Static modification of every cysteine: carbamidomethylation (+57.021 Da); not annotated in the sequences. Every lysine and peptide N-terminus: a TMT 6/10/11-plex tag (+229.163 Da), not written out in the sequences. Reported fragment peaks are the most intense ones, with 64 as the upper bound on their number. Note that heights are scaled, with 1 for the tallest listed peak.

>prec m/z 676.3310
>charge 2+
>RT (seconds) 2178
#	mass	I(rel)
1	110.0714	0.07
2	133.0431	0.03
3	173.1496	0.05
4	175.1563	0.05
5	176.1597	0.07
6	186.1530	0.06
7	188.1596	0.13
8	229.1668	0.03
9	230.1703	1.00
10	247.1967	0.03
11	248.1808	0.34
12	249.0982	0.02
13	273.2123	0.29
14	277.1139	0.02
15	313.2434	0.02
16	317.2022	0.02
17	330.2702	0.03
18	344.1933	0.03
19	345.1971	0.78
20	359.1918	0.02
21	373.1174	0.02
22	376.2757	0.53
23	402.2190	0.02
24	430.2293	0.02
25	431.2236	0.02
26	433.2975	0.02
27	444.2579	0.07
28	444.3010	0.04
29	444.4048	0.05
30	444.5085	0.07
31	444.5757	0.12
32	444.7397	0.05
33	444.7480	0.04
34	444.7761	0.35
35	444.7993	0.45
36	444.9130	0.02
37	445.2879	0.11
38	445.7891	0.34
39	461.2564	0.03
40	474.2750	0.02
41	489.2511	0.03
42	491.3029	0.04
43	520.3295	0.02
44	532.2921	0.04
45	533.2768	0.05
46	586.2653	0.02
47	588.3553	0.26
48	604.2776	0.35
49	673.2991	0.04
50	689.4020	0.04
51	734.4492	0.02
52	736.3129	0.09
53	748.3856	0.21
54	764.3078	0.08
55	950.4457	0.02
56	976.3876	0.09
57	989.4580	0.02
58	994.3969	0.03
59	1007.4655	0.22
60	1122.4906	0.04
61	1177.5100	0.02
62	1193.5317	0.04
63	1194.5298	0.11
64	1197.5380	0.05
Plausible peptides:
#1 N(+0.98)GSDCPDK (confidence 0.99)
Chemical formula: C49[13C]8H92N12[15N]2O21S | Theoretical neutral mass: 1350.6491 Da | Share of listed intensity explained: 52% | Species: Homo sapiens | Precursor neutral mass: 1350.647 Da | Order not shown by the fragments: none
Explained peaks:
m/z 230.17: cleaved tag
m/z 345.20: b1
m/z 376.28: y1
m/z 604.28: b4
m/z 588.36: y3
m/z 1007.47: y7
m/z 748.39: y4
m/z 976.39: b7
m/z 736.31: a5
m/z 764.31: b5
m/z 491.30: y2
m/z 133.04: imm. C(cam)
m/z 489.25: b3
m/z 461.26: a3
m/z 402.22: b2
m/z 317.20: a1
m/z 989.46: y7-18
m/z 586.27: b4-18
m/z 373.12: internal DCP
m/z 950.45: y6
m/z 474.28: y2-17

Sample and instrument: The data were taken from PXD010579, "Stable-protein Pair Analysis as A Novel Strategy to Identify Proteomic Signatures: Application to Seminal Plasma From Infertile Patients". The sample is from Homo sapiens. Recorded for this sample: material: seminal plasma. Protease used: trypsin. Spectra from LTQ Orbitrap Velos, fragmentation method HCD.